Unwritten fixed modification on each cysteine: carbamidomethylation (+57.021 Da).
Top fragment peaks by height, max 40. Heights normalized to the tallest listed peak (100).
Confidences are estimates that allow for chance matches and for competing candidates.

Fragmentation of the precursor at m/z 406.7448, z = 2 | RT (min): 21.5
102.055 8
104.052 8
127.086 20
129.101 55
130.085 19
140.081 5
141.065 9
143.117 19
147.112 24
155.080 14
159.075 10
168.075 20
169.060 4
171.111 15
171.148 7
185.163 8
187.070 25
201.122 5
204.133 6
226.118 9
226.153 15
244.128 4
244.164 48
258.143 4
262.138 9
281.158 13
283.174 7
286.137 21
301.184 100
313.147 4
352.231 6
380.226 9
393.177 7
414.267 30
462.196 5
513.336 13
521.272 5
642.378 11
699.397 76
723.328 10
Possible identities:
* IGEVIGPK (confidence 0.99)
Precursor error: -6.5 ppm | Order not shown by the fragments: none
Fragment ions: y(1) 147.112 | y(2) 244.164 | y(3) 301.184 | y(4) 414.267 | y(5) 513.336 | y(6) 642.378 | y(7) 699.397 | b(2) 171.111 | y(1)-H2O 129.101 | y(1)-NH3 130.085 | y(2)-H2O 226.153 | y(3)-H2O 283.174 | a(2) 143.117 | internal-GP-CO 127.086 | internal-GP 155.080 | internal-GE-CO 159.075 | internal-GE-H2O 169.060 | internal-GE 187.070 | internal-GEV 286.137 | immonium E 102.055

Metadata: Organism(s): Streptomyces coelicolor A3(2). The digesting enzyme was trypsin. Data were collected with HCD fragmentation on Q Exactive.